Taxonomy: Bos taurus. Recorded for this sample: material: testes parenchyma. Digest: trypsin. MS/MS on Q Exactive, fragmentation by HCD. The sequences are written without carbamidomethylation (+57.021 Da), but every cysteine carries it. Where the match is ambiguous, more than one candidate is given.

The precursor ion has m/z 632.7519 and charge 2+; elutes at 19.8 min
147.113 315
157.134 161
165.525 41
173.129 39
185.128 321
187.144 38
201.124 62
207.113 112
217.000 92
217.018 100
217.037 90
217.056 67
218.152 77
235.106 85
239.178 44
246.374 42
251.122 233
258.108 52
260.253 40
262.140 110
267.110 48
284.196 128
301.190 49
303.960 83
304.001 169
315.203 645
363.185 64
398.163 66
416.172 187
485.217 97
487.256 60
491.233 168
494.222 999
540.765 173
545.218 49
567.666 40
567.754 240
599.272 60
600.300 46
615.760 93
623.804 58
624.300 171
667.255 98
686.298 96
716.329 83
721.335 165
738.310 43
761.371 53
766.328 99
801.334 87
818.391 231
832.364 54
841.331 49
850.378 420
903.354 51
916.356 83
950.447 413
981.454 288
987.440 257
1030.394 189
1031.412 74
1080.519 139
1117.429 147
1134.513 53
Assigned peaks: y1 147.11 | y2 262.14 | y5 599.27 | y6 686.30 | y7 801.33 | y8 916.36 | y9 1030.39 | y10 1117.43 | b2 235.11 | y4-18 494.22 | a2 207.11
ID: FSNDDSSSYDK, secure
Modifications: none | Elemental formula: C52H73N13O24 | Calculated monoisotopic mass: 1263.4891 Da | Precursor mass error: +0.1 ppm | Share of listed intensity explained: 25% | Bonds covered: 8 of 10 | Organism: Bos taurus | Observed mass: 1263.489 Da